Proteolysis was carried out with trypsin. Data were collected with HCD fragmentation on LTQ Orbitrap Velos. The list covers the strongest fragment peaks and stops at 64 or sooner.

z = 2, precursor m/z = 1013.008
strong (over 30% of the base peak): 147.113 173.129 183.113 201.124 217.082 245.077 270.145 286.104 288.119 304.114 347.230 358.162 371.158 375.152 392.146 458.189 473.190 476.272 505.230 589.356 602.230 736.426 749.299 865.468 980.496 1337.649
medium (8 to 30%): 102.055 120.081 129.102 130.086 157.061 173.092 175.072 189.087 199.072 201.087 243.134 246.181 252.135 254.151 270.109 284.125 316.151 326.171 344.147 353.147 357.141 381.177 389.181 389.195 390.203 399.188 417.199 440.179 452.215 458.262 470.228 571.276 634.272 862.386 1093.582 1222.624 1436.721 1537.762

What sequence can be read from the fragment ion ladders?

The precursor sits at m/z 1013.008 with charge 2+, so the neutral mass is 2024.001 Da.

y series (read from the C-terminus; start 19.018, water plus a proton):
y1 147.113: +128.095 = K
y2 246.181: +99.068 = V
y3 347.230: +101.049 = T
y4 476.272: +129.042 = E
y5 589.356: +113.084 = L/I
y6 736.426: +147.070 = F
y7 865.468: +129.042 = E
y8 980.496: +115.028 = D
y9 1093.582: +113.086 = L/I
y10 1222.624: +129.042 = E
y11 1337.649: +115.025 = D
y12 1436.721: +99.072 = V
y13 1537.762: +101.041 = T
Intact peptide (MH+) less the final y ion: 487.25 = unidentified residues

Starting from a proton (1.007), the b series reads from the N-terminus:
b2 201.124: +200.117 = a mass that would fit L/I + S, or T + V
b4 417.199: +216.075 = a mass that would fit C + L/I, or D + T, or E + S

b 417.199 plus y 1537.762 differs from the neutral mass plus two protons by 71.06 = A

The steps fix (200.117 Da)(216.075 Da)ATVDELDEFLETVK, where a mass stands for residues that they leave open. L stands for leucine or isoleucine, which have the same mass.

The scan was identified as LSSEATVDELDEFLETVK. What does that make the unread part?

200.117: LS, 200.116 by calculation
216.075: SE, 216.075 by calculation
Whole peptide: calculated 2023.984 Da, measured 2024.001.

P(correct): 90%
Explained peaks:
m/z 217.082: int. SE
m/z 245.077: int. DE
m/z 270.145: b3-H2O
m/z 173.129: a2
m/z 201.124: b2
m/z 476.272: y4
m/z 288.119: int. SEA
m/z 286.104: int. SSE-H2O
m/z 347.230: y3
m/z 1337.649: y11
m/z 589.356: y5
m/z 358.162: int. DEL
m/z 183.113: b2-H2O
m/z 375.152: int. SSEA
m/z 304.114: int. SSE
m/z 147.113: y1
m/z 392.146: int. DEF
m/z 736.426: y6
m/z 473.190: int. DELD
m/z 980.496: y8
m/z 865.468: y7
m/z 505.230: int. LDEF
m/z 189.087: int. SE-CO
m/z 201.087: int. EA
m/z 458.262: y4-H2O
m/z 246.181: y2
m/z 399.188: b4-H2O
m/z 173.092: int. AT
m/z 1436.721: y12
m/z 175.072: int. SS
m/z 102.055: E immonium
m/z 157.061: int. SS-H2O
m/z 1093.582: y9
m/z 571.276: b6-H2O
m/z 1537.762: y13
m/z 243.134: int. EL
m/z 120.081: F immonium
m/z 199.072: int. SE-H2O
m/z 417.199: b4
m/z 344.147: int. VDE
m/z 129.102: y1-H2O
m/z 1222.624: y10
m/z 316.151: int. TVD
m/z 270.109: int. SEA-H2O
m/z 470.228: b5-H2O
m/z 130.086: y1-NH3
m/z 390.203: int. EFL